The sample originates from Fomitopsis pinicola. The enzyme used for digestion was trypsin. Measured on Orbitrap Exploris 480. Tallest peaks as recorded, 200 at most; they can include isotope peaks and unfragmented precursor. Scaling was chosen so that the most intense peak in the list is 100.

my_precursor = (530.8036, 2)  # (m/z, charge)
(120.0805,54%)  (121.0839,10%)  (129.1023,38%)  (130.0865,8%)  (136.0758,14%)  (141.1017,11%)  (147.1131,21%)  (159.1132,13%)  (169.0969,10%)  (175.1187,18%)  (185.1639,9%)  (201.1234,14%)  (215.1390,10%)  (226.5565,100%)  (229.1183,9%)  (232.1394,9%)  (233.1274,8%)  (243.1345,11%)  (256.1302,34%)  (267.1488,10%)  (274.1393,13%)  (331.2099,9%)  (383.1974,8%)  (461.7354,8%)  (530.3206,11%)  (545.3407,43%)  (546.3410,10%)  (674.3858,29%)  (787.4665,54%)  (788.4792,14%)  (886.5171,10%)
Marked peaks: 175.1187 [y1], 232.1394 [y2], 256.1302 [b3-18], 274.1393 [b3], 331.2099 [y3], 545.3407 [y5], 546.3410 [y5 isotope], 674.3858 [y6], 787.4665 [y7]
Candidate: SSVLETIVGR, 0.99
Mods: none
Chemical formula: C45H81N13O16
Calculated mass: 1059.5924 Da
Precursor mass error: +0.2 ppm
Backbone bonds with an ion: 6 of 9